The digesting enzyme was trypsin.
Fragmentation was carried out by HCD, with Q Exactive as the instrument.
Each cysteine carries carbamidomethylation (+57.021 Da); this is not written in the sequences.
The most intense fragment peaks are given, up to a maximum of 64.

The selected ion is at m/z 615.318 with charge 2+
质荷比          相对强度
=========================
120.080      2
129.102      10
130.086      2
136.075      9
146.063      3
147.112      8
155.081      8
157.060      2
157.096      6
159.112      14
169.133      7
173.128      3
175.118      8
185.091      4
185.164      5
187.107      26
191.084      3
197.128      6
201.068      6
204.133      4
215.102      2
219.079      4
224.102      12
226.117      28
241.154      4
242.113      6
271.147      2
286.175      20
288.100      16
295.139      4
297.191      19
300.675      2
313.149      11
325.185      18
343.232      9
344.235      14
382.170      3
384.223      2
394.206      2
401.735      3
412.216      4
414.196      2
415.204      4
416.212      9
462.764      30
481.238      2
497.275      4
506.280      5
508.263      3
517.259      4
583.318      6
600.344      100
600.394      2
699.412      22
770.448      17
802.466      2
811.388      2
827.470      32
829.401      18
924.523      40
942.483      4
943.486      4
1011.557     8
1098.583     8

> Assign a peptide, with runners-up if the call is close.
MSSPGAVPNTIR [high, 99%]

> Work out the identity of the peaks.
600.344 (y5), 924.523 (y9), 827.470 (y8), 462.764 (y9²⁺), 226.117 (internal PGA), 699.412 (y6), 325.185 (internal PGAV), 770.448 (y7), 288.100 (b3-H2O), 224.102 (internal SPG-H2O), 313.149 (internal PNT), 1098.583 (y11), 175.118 (y1), 155.081 (internal PG), 1011.557 (y10), 169.133 (internal VP-CO), 201.068 (b2-H2O), 157.096 (internal SP-CO), 583.318 (y5-NH3), 197.128 (internal VP), 242.113 (internal SPG), 506.280 (y10²⁺), 412.216 (internal VPNT), 497.275 (y10-H2O²⁺), 295.139 (internal PNT-H2O), 185.091 (internal SP), 219.079 (b2), 191.084 (a2)

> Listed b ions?
b2.

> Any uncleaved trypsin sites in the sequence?
None present.